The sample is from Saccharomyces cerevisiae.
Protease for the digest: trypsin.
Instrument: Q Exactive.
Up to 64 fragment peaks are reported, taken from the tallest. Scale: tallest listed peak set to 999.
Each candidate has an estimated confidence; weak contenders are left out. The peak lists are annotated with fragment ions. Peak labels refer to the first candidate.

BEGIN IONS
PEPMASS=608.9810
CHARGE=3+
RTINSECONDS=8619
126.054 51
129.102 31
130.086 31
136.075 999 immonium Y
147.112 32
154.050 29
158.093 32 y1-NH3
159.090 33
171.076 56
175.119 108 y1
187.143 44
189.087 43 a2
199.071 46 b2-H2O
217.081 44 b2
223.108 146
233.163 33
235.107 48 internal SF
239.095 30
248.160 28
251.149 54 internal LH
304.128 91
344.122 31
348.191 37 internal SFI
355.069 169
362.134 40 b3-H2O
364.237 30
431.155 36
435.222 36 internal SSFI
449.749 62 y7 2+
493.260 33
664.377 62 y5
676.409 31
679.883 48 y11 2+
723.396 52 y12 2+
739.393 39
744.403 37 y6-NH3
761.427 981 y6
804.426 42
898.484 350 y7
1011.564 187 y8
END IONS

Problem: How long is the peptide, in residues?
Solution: The peptide has 15 residues.

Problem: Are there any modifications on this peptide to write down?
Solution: No.

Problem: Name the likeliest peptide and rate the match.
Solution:
- ESYSSFILHPFQTIR	0.99

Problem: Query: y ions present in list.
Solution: y1, y5, y6, y7, y8, y11 and y12.

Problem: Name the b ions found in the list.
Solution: b2.

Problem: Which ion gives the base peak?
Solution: Identity of m/z 136.075: immonium Y - the immonium ion of tyrosine.

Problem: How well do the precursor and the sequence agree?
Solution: Computed m/z 608.9808, giving +0.3 ppm error.